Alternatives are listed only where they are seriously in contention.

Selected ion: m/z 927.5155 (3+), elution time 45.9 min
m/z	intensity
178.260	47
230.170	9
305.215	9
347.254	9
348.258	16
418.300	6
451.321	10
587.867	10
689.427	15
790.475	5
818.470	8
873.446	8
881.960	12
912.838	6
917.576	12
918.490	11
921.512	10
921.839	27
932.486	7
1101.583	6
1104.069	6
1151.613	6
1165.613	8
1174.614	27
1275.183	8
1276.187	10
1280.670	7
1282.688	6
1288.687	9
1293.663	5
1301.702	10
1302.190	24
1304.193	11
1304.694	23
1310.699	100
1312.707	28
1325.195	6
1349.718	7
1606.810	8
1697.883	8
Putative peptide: (tmtpro)-IRDEMVATEQERTPLQQK(tmtpro)
Assignment confidence: 0.99
Competing matches: none
Modified residues: a TMTpro tag on the N-terminus and a TMTpro tag on K18
Elemental formula: C106[13C]14H204N30[15N]4O38S
Precursor error: +3.6 ppm
Matched intensity: 31%
Backbone bonds with an ion: 10 of 17
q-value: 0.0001
Marked peaks:
ion	m/z
tag ion	305.215
b1	418.300
y1	451.321
y7^2	587.867
b3	689.427
a4	790.475
b4	818.470
b12-NH3^2	873.446
b12^2	881.960
y5	917.576
precursor-H2O^3	921.512
precursor-NH3^3	921.839
b13^2	932.486
b16^2	1101.583
y16^2	1104.069
b17^2	1165.613
b9	1349.718
b11	1606.810

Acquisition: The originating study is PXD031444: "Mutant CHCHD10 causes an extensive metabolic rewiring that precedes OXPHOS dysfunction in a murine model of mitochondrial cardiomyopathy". The biological source of the sample is Mus musculus. Conditions of this sample: material: heart. Enzymatic digestion was performed using trypsin. Run on Orbitrap Fusion Lumos, fragmented with HCD.